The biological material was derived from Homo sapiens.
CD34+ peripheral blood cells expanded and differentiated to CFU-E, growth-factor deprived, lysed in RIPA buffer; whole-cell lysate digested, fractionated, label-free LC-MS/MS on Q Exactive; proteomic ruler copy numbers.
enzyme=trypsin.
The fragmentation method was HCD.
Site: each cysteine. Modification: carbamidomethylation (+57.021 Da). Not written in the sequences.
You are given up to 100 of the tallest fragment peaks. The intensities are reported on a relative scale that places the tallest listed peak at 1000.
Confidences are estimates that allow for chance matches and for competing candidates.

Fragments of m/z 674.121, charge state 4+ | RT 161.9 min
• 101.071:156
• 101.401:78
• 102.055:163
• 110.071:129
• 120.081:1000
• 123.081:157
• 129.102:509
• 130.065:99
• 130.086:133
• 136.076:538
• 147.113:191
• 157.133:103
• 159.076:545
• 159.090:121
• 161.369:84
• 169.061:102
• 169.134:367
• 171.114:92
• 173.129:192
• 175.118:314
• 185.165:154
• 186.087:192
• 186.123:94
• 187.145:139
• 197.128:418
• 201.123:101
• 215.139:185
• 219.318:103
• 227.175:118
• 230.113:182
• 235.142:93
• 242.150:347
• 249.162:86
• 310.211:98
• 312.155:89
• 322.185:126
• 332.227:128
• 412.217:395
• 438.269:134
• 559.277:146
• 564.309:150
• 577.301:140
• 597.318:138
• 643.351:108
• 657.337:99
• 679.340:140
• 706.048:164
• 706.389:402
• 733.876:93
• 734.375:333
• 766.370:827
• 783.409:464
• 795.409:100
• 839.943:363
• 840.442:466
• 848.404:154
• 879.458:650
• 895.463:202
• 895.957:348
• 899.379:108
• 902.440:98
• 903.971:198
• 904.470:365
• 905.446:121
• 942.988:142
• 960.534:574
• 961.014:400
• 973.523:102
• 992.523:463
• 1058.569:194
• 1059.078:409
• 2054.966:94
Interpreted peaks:
147.113,y1
332.227,y3
733.876,y12^2
783.409,y13^2
839.943,y14^2
903.971,y15^2
960.534,y16^2
1058.569,y18^2
706.048,y18^3
159.076,b2
230.113,b3
577.301,b6
129.102,y1-H2O
130.086,y1-NH3
643.351,y11-H2O^2
895.463,y15-NH3^2
559.277,b6-H2O
310.211,internal IPV
438.269,internal PVIQ
101.071,Imm-Q
102.055,Imm-E
120.081,Imm-F
136.076,Imm-Y
706.389,y18^3 isotope
734.375,y12^2 isotope
840.442,y14^2 isotope
895.957,y15-NH3^2 isotope
904.470,y15^2 isotope
1059.078,y18^2 isotope
Top hit: TGAFSIPVIQIVYETLKDQQEGKK via the M+1 peak, probability 80%; or TGAFSIPVIQ[Deamidated]IVYETLKDQQEGKK, probability 10%
Further peaks fit a co-eluting peptide: ANEAMAIDTLLISDELFR/3 at m/z 674.68, with y1 175.118, b2 186.087, y2 322.185, y4 564.309, y5 679.340, y6 766.370, y7 879.458